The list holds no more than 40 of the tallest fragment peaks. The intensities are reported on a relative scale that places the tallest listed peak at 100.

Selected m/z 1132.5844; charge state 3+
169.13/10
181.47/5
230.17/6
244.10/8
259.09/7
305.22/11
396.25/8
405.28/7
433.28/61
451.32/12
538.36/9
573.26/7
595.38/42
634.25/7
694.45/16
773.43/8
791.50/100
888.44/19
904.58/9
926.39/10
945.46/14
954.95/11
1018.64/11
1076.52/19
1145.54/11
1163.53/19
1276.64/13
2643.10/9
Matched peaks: y_1 +K(tmtpro) 451.32, y_2 +S 538.36, y_3 +G 595.38, y_4 +V 694.45, y_5 +P 791.50, y_5^2+ 396.25, y_6 +L 904.58, y_7 +N 1018.64, b_1 +(tmtpro)-Q 433.28, b_8-NH3 1145.54, a_1 405.28, int NE 244.10, int EE 259.09, intact tag 305.22
Candidate: (tmtpro)-QPNENGMSIQNENFEEVINLPVGSK(tmtpro)
Estimated confidence: highly likely, 90%
Calculated monoisotopic mass: 3394.7324 Da | Share of listed intensity explained: 66% | Backbone bonds with an ion: 8 of 24 | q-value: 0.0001 | From protein: Ensconsin (Map7, O88735) | Measured neutral mass: 3394.731 Da | Residues the ladder does not order: P2-I18

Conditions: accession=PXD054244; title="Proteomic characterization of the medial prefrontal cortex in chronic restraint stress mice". The sample originates from Mus musculus. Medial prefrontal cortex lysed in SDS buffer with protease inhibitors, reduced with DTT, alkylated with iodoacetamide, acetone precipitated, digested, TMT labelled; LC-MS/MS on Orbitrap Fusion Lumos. Proteins were proteolysed with trypsin. Spectra from Orbitrap Fusion Lumos.